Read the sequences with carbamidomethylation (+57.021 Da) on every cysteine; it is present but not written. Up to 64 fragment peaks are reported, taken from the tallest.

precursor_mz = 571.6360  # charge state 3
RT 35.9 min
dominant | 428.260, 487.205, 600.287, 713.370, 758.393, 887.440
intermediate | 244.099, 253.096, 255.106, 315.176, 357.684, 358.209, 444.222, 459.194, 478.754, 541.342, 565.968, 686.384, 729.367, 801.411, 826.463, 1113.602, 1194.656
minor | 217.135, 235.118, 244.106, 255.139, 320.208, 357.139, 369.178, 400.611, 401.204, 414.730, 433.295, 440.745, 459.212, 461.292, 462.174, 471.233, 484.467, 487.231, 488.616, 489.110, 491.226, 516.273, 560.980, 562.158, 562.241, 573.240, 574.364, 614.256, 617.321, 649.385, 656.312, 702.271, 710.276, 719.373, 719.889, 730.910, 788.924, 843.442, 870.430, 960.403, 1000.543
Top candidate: HDPHLLIEGCLIAS[Dehydrated]R [probable]
Error: +2.0 ppm; Cleavages seen: 9 of 14; Protein match: NADH-quinone oxidoreductase subunit F (nuoF, A0A0H3C9B9); Protein positions: 104-118; Organism: Caulobacter vibrioides; Residues whose order the peaks leave open: H1-D2, P3-H4, G9-C10, A13-R15
Ion assignments: 600.287 (b5+), 713.370 (b6+), 428.260 (y4+), 758.393 (y7+), 887.440 (y8+), 487.205 (b4+), 541.342 (y5+), 315.176 (y3+), 444.222 (y8++), 1113.602 (y10+), 826.463 (b7+), 253.096 (b2+), 565.968 (precursor-NH3+++), 459.212 (a4+), 730.910 (y13++), 244.106 (b4++), 235.118 (int PH)

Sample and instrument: Organism: Caulobacter vibrioides NA1000. The protease here was trypsin. Analysis was carried out on timsTOF Pro.